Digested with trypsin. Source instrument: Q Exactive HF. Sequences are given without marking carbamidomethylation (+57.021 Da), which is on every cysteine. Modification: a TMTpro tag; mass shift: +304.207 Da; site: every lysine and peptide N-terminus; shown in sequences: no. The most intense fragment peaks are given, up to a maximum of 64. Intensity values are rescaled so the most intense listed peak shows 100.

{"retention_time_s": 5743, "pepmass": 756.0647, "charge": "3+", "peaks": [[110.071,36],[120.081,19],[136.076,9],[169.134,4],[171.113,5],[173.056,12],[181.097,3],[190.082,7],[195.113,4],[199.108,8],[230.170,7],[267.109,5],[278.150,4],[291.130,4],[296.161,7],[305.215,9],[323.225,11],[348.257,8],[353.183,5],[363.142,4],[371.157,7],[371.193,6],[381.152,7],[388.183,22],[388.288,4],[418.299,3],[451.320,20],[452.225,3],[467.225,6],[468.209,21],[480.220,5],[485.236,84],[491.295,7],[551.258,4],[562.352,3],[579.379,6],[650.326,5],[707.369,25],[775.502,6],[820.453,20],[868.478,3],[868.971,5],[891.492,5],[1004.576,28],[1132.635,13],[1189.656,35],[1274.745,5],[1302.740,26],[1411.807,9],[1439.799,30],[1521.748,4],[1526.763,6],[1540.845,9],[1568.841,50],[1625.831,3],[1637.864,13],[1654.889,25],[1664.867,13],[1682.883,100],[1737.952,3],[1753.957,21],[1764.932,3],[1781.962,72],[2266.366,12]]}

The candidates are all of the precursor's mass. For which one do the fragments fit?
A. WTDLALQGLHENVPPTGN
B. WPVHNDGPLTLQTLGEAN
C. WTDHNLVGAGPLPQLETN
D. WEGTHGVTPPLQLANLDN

The answer is A, WTDLALQGLHENVPPTGN. Matching the b and y ions to the spectrum gives 16 for A, 1 for B, 2 for C and 1 for D.

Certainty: 99%
Peak labels: 110.07: imm(H), 171.11: int(GL), 173.06: y2-NH3, 181.10: int(PT-H2O), 190.08: y2, 195.11: int(PP), 199.11: int(PT), 267.11: int(HE), 278.15: int(PPT-H2O), 291.13: y3, 296.16: int(PPT), 305.22: tag ion, 353.18: int(PPTG), 363.14: int(HEN-H2O), 371.16: y4-NH3, 381.15: int(HEN), 388.18: y4, 467.23: y5-H2O, 468.21: y5-NH3, 480.22: int(HENV), 485.24: y5, 491.30: b1, 707.37: b3, 820.45: b4, 891.49: b5, 1004.58: b6, 1132.64: b7, 1189.66: b8, 1274.75: a9, 1302.74: b9, 1411.81: a10, 1439.80: b10, 1540.85: a11, 1568.84: b11, 1654.89: a12, 1664.87: b12-H2O, 1682.88: b12, 1753.96: a13, 1764.93: b13-NH3, 1781.96: b13